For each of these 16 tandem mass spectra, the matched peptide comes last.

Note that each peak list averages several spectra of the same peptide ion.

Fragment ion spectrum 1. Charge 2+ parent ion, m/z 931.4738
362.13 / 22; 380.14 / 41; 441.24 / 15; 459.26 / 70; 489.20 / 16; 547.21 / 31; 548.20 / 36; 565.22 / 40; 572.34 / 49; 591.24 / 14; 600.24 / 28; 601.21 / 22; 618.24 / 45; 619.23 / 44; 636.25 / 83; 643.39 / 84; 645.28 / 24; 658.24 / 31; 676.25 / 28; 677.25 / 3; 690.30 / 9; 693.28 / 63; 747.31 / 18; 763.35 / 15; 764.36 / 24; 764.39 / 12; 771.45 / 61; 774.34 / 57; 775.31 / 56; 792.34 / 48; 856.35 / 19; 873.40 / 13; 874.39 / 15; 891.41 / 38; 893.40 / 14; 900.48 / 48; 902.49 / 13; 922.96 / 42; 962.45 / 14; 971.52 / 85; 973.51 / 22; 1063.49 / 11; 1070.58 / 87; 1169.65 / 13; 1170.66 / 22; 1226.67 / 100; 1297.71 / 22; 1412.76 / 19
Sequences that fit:
* ESYANAGVVAEQAIGQVR: near certain, 99%
Mods: none
Calculated monoisotopic mass: 1860.9330 Da
Peak annotations: b3-H2O = 362.13 | b3 = 380.14 | y4 = 459.26 | b5-H2O = 547.21 | b5 = 565.22 | y5 = 572.34 | b6-H2O = 618.24 | b6-NH3 = 619.23 | b6 = 636.25 | y6 = 643.39 | b7-NH3 = 676.25 | b7-NH3 13C = 677.25 | b7 = 693.28 | a8 = 764.36 | y7 = 771.45 | b8-H2O = 774.34 | b8-NH3 = 775.31 | b8 = 792.34 | b9-H2O = 873.40 | b9-NH3 = 874.39 | b9 = 891.41 | y8 = 900.48 | p-NH3(2+) = 922.96 | b10 = 962.45 | y9 = 971.52 | y10 = 1070.58 | y11 = 1169.65 | y12 = 1226.67 | y13 = 1297.71

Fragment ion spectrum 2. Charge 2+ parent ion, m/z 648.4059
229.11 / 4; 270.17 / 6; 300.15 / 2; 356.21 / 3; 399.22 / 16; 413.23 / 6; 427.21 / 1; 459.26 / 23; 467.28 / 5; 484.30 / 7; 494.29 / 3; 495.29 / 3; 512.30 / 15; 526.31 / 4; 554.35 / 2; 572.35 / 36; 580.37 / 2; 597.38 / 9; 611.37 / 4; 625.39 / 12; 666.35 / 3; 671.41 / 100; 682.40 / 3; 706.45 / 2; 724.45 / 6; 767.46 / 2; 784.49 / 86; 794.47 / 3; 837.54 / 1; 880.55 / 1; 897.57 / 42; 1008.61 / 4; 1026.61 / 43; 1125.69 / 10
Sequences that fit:
* GLVELIVLNIGR: near certain, 99%
Mods: none
Calculated monoisotopic mass: 1294.7973 Da
Peak annotations: internal-VE = 229.11 | b3 = 270.17 | internal-ELI = 356.21 | b4 = 399.22 | y4 = 459.26 | a5 = 484.30 | b5-H2O = 494.29 | b5 = 512.30 | y5 = 572.35 | a6 = 597.38 | y11-NH3(2+) = 611.37 | b6 = 625.39 | y6 = 671.41 | b7-H2O = 706.45 | b7 = 724.45 | y7-NH3 = 767.46 | y7 = 784.49 | b8 = 837.54 | y8-NH3 = 880.55 | y8 = 897.57 | y9-H2O = 1008.61 | y9 = 1026.61 | y10 = 1125.69

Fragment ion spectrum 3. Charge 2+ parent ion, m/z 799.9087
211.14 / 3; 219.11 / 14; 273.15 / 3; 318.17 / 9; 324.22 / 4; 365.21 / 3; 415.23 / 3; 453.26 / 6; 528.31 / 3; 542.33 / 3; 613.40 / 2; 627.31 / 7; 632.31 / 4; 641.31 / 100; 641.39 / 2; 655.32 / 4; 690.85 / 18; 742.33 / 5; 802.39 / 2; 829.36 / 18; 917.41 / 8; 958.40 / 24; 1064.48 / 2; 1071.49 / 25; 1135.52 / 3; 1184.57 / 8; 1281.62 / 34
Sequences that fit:
* FAVPLLESDFDFAK: near certain, 99%
Mods: none
Calculated monoisotopic mass: 1597.8028 Da
Peak annotations: internal-PL = 211.14 | b2 = 219.11 | b3 = 318.17 | internal-PLL = 324.22 | y3 = 365.21 | b4 = 415.23 | internal-PLLE = 453.26 | b5 = 528.31 | a6 = 613.40 | y5 = 627.31 | y11-H2O(2+) = 632.31 | y11(2+) = 641.31 | b6 = 641.39 | internal-PLLESD = 655.32 | y12(2+) = 690.85 | y6 = 742.33 | y7 = 829.36 | y8 = 958.40 | y9 = 1071.49 | y10 = 1184.57 | y11 = 1281.62

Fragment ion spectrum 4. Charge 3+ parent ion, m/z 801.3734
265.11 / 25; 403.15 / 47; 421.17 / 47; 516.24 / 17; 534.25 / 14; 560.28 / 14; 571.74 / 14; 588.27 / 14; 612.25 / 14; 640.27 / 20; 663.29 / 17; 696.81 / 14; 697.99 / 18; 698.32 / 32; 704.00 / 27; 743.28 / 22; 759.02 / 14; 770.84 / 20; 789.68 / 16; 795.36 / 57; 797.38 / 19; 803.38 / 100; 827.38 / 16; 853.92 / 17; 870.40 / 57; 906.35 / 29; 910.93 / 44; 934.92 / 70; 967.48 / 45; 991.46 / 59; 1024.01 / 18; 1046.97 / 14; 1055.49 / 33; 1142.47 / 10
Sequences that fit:
* EYQLESIFLHHVYMYGGC(cam)R: near certain, 99%
Mods: carbamidomethylation on C18
Calculated monoisotopic mass: 2401.0984 Da
Peak annotations: a2 = 265.11 | b3-H2O = 403.15 | b3 = 421.17 | b4-H2O = 516.24 | b4 = 534.25 | y9(2+) = 571.74 | y5 = 612.25 | y10(2+) = 640.27 | b5 = 663.29 | y11(2+) = 696.81 | y17(3+) = 704.00 | y6 = 743.28 | p-H2O(3+) = 795.36 | y14(2+) = 870.40 | y7 = 906.35 | y15(2+) = 934.92 | y16(2+) = 991.46 | y17-NH3(2+) = 1046.97 | y17(2+) = 1055.49 | y9 = 1142.47

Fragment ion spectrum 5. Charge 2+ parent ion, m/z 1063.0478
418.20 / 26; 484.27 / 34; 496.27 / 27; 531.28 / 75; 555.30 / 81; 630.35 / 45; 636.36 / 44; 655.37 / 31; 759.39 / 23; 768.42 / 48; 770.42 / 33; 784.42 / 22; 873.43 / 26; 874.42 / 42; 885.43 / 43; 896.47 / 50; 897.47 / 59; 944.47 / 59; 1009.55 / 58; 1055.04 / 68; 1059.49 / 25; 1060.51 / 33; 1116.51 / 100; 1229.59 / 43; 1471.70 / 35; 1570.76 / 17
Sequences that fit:
* ELLQAVNQLGDANEVLNER: near certain, 99%
Mods: none
Calculated monoisotopic mass: 2124.0811 Da
Peak annotations: y3 = 418.20 | b4 = 484.27 | y4 = 531.28 | b5 = 555.30 | y5 = 630.35 | b6-H2O = 636.36 | y6 = 759.39 | b7 = 768.42 | y7 = 873.43 | y16(2+) = 885.43 | b8 = 896.47 | y8 = 944.47 | b9 = 1009.55 | y9 = 1059.49 | y9 13C = 1060.51 | y10 = 1116.51 | y11 = 1229.59 | y13 = 1471.70 | y14 = 1570.76

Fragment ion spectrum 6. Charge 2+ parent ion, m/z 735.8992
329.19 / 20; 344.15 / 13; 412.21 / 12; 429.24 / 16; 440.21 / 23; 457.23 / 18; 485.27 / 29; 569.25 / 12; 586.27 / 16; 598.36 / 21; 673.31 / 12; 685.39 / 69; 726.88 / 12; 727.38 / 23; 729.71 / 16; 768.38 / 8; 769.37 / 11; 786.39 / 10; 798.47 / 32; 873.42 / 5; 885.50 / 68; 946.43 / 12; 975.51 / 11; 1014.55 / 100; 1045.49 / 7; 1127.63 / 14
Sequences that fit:
* GTANIESLSLGVGPR: near certain, 99%
Mods: none
Calculated monoisotopic mass: 1469.7838 Da
Peak annotations: y3 = 329.19 | b4 = 344.15 | a5 = 429.24 | b5-NH3 = 440.21 | b5 = 457.23 | y5 = 485.27 | b6-NH3 = 569.25 | b6 = 586.27 | y6 = 598.36 | b7 = 673.31 | y7 = 685.39 | p-H2O(2+) = 726.88 | p-NH3(2+) = 727.38 | b8-H2O = 768.38 | b8-NH3 = 769.37 | b8 = 786.39 | y8 = 798.47 | b9 = 873.42 | y9 = 885.50 | y10 = 1014.55 | y11 = 1127.63

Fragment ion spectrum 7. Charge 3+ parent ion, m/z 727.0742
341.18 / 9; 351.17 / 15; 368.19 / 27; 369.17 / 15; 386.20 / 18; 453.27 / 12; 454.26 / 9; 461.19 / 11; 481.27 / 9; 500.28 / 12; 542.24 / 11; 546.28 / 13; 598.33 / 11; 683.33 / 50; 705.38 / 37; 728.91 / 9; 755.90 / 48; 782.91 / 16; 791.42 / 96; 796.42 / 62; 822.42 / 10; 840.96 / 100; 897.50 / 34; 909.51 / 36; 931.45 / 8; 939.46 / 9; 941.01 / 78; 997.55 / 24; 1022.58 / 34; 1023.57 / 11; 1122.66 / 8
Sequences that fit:
* GQLSIVATSNSVLLLHELER: near certain, 99%
Mods: none
Calculated monoisotopic mass: 2178.2008 Da
Peak annotations: b4-H2O = 368.19 | b4-NH3 = 369.17 | b4 = 386.20 | b5-H2O = 481.27 | y4 = 546.28 | y5 = 683.33 | y12(2+) = 705.38 | y13(2+) = 755.90 | y14-NH3(2+) = 782.91 | y14(2+) = 791.42 | y6 = 796.42 | y15(2+) = 840.96 | y16(2+) = 897.50 | y7 = 909.51 | y17(2+) = 941.01 | y18(2+) = 997.55 | y8 = 1022.58

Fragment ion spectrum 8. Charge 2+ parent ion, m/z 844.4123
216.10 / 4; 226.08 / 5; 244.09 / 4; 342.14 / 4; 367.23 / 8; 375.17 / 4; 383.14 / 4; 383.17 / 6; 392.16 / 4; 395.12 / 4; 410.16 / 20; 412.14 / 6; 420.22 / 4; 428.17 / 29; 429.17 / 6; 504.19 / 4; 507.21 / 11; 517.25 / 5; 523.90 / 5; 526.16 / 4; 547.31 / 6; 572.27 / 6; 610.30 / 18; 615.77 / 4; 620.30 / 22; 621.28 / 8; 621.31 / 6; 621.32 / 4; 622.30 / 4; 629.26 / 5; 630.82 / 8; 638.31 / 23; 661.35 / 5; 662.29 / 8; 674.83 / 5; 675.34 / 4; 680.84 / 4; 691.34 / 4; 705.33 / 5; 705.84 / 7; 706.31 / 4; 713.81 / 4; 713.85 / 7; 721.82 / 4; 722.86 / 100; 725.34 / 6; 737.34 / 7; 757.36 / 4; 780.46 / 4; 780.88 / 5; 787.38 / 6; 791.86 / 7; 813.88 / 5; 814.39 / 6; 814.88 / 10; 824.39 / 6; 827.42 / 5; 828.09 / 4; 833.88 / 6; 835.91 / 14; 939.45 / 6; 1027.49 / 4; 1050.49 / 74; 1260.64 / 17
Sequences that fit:
* ENPSPIPEYNSAIEK: very likely, 90%
Mods: none
Calculated monoisotopic mass: 1686.8101 Da
Peak annotations: a2 = 216.10 | b2-H2O = 226.08 | b2 = 244.09 | b4-H2O = 410.16 | b4 = 428.17 | internal-PEYN = 504.19 | b5-H2O = 507.21 | y9-NH3(2+) = 517.25 | y5 = 547.31 | a6 = 610.30 | b6-H2O = 620.30 | b6-NH3 = 621.28 | internal-PSPIPE = 621.31 | y11-NH3(2+) = 622.30 | y11(2+) = 630.82 | b6 = 638.31 | y6 = 661.35 | y13-H2O(2+) = 713.85 | y13(2+) = 722.86 | y7 = 824.39 | p-NH3(2+) = 835.91 | b9 = 1027.49 | y9 = 1050.49 | y11 = 1260.64

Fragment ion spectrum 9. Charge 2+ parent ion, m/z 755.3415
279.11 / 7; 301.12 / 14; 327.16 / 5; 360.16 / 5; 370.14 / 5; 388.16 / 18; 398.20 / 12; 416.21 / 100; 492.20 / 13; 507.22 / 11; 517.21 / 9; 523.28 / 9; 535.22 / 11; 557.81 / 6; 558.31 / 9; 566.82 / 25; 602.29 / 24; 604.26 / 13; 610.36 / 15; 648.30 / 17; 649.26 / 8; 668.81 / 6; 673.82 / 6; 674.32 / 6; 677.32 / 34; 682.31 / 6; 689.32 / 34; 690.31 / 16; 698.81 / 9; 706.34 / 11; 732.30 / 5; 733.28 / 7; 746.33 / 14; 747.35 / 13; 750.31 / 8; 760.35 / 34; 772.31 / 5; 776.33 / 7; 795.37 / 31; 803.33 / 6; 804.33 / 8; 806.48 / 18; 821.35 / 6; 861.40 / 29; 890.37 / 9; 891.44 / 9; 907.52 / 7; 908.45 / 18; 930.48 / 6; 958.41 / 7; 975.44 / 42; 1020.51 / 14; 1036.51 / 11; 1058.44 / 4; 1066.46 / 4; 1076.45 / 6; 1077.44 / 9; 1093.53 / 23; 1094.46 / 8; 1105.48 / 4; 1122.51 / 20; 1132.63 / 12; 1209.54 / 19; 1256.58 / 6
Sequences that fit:
* GGWSFNTASWPN(deam)GK: near certain, 99%
Mods: deamidation on N12
Calculated monoisotopic mass: 1508.6684 Da
Peak annotations: b3 = 301.12 | a4 = 360.16 | b4-H2O = 370.14 | b4 = 388.16 | y4-H2O = 398.20 | y4 = 416.21 | a5 = 507.22 | b5-H2O = 517.21 | b5 = 535.22 | y5 = 602.29 | b6 = 649.26 | y6 = 689.32 | y6 13C = 690.31 | b7-H2O = 732.30 | b7-NH3 = 733.28 | p-H2O(2+) = 746.33 | b7 = 750.31 | y7 = 760.35 | b8-H2O = 803.33 | b8-NH3 = 804.33 | b8 = 821.35 | y8 = 861.40 | b9-H2O = 890.37 | y9-NH3 = 958.41 | y9 = 975.44 | a10 = 1066.46 | b10-H2O = 1076.45 | b10-NH3 = 1077.44 | b10 = 1094.46 | y10-NH3 = 1105.48 | y10 = 1122.51 | y11 = 1209.54

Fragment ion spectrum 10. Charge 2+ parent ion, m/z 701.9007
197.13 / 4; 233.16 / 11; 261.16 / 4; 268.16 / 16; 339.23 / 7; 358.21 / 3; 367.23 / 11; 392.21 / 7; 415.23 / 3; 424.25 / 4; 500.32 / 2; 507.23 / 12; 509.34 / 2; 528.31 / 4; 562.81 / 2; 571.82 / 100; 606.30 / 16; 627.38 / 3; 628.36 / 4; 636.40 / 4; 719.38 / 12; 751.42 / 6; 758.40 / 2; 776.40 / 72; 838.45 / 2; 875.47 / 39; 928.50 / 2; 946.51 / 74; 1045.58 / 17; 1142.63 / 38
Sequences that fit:
* FIPVAVGLVDSTGK: near certain, 99%
Mods: none
Calculated monoisotopic mass: 1401.7868 Da
Peak annotations: internal-PV = 197.13 | a2 = 233.16 | b2 = 261.16 | internal-PVA = 268.16 | b3 = 358.21 | internal-PVAV = 367.23 | y4 = 392.21 | internal-PVAVG = 424.25 | a5 = 500.32 | y5 = 507.23 | b5 = 528.31 | y12-H2O(2+) = 562.81 | y12(2+) = 571.82 | y6 = 606.30 | b6 = 627.38 | y13(2+) = 628.36 | y7 = 719.38 | y8-H2O = 758.40 | y8 = 776.40 | y9 = 875.47 | y10-H2O = 928.50 | y10 = 946.51 | y11 = 1045.58 | y12 = 1142.63

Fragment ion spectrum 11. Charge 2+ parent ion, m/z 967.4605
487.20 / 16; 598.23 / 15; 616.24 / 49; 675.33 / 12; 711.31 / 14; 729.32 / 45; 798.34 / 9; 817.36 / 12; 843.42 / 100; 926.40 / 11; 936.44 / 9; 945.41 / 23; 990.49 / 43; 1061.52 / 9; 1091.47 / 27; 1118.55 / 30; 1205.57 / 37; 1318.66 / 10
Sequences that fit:
* EDLEEISGAFPAGEVAGSR: very likely, 90%
Mods: none
Calculated monoisotopic mass: 1932.9065 Da
Peak annotations: b4 = 487.20 | b5-H2O = 598.23 | b5 = 616.24 | y7 = 675.33 | b6-H2O = 711.31 | b6 = 729.32 | b7-H2O = 798.34 | y9 = 843.42 | b9-H2O = 926.40 | y10 = 990.49 | y11 = 1061.52 | b10 = 1091.47 | y12 = 1118.55 | y13 = 1205.57 | y14 = 1318.66

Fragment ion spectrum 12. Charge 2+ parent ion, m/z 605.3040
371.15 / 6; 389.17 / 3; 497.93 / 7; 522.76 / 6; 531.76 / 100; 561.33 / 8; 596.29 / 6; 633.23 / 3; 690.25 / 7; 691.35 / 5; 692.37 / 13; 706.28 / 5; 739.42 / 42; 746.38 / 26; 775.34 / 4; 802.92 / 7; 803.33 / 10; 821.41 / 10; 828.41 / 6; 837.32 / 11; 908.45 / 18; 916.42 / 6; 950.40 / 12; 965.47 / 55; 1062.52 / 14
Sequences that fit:
* FPGSEMMGIIK: near certain, 99%
Mods: none
Calculated monoisotopic mass: 1208.5934 Da
Peak annotations: internal-PGSE = 371.15 | b4 = 389.17 | y10-H2O(2+) = 522.76 | y10(2+) = 531.76 | y5 = 561.33 | p-H2O(2+) = 596.29 | internal-PGSEMM = 633.23 | y6 = 692.37 | y7 = 821.41 | b8 = 837.32 | y8 = 908.45 | b9 = 950.40 | y9 = 965.47 | y10 = 1062.52

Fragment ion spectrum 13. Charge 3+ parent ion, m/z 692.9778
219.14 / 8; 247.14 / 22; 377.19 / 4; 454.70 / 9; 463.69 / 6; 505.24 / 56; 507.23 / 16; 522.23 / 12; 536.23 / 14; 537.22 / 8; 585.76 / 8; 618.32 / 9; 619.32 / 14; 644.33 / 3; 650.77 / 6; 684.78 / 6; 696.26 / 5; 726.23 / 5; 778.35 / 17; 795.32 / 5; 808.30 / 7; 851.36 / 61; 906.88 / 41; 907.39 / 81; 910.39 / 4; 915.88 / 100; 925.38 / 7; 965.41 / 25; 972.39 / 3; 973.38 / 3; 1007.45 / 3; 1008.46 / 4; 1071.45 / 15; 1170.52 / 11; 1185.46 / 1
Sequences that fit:
* FVEPSHDC(cam)VVEC(cam)LPTC(cam)K: near certain, 99%
Mods: carbamidomethylation on C8, carbamidomethylation on C12 and carbamidomethylation on C16
Calculated monoisotopic mass: 2075.9115 Da
Peak annotations: a2 = 219.14 | b2 = 247.14 | y4 = 505.24 | b9(2+) = 536.23 | b10(2+) = 585.76 | y5 = 618.32 | internal-PSHDC(cam)V = 696.26 | y6 = 778.35 | y14(2+) = 851.36 | y15-H2O(2+) = 906.88 | y7 = 907.39 | y15(2+) = 915.88 | y16(2+) = 965.41 | b9 = 1071.45 | b10 = 1170.52

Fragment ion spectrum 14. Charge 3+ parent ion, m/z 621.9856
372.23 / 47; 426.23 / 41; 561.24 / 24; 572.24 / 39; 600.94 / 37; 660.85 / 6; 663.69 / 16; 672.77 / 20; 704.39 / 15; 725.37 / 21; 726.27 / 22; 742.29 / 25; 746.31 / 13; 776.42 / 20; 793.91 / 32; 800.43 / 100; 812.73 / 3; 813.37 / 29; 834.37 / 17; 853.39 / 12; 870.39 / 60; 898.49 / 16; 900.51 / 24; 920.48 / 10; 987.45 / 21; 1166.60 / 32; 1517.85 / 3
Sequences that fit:
* EMPVLQDGPPPGGFAPVR: very likely, 90%
Mods: none
Calculated monoisotopic mass: 1862.9349 Da
Peak annotations: y16-NH3(2+) = 793.91 | y8 = 800.43 | b7 = 813.37 | b8 = 870.39 | y12 = 1166.60

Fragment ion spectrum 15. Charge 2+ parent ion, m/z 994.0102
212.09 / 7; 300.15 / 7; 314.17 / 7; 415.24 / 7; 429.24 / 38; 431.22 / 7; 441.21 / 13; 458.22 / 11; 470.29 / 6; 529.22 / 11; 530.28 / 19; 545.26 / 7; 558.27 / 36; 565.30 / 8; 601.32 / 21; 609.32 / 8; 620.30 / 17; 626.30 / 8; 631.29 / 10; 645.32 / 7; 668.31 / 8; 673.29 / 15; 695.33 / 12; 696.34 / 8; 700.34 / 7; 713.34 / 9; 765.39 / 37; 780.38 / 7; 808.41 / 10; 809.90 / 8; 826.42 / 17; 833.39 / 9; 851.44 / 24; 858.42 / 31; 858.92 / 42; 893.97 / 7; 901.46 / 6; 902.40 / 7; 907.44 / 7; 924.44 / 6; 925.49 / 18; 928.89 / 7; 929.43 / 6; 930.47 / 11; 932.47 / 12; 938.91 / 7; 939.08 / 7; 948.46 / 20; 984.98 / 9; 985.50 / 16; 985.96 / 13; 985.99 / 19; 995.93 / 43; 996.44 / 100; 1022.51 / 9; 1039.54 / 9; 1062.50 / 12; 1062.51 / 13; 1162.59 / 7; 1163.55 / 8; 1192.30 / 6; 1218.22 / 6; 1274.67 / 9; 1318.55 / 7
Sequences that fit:
* EALGSPASLVNPSYATPAGGK: near certain, 99%
Mods: none
Calculated monoisotopic mass: 1986.0058 Da
Peak annotations: b3 = 314.17 | y5 = 429.24 | b5 = 458.22 | y6 = 530.28 | y7 = 601.32 | b7 = 626.30 | b8-H2O = 695.33 | b8-H2O 13C = 696.34 | b8 = 713.34 | y16(2+) = 765.39 | b9-H2O = 808.41 | b9 = 826.42 | y9-H2O = 833.39 | y19(2+) = 893.97 | b10 = 925.49 | y10-H2O = 930.47 | y10 = 948.46 | p-H2O(2+) = 984.98 | p-NH3(2+) = 985.50 | p-NH3(2+) 13C = 985.99 | b11-NH3 = 1022.51 | b11 = 1039.54 | y11 = 1062.51 | y13 = 1274.67

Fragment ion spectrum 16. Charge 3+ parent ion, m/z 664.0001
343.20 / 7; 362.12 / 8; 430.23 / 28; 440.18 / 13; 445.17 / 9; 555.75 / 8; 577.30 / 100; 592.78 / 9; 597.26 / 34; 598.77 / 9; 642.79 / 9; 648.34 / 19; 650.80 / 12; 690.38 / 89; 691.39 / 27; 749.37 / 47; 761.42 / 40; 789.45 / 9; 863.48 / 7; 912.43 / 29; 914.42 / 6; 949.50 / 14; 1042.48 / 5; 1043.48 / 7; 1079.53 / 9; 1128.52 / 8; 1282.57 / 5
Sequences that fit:
* FHGLFFYESTAIFSPAR: near certain, 99%
Mods: none
Calculated monoisotopic mass: 1988.9785 Da
Peak annotations: y3 = 343.20 | y4 = 430.23 | internal-FYE = 440.18 | b9-H2O(2+) = 555.75 | y5 = 577.30 | b11(2+) = 650.80 | y6 = 690.38 | y6 13C = 691.39 | b6 = 749.37 | y7 = 761.42 | b7 = 912.43 | y9 = 949.50 | b9 = 1128.52 | b11-H2O = 1282.57

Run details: This one is from Zea mays. Fragmentation type: CID.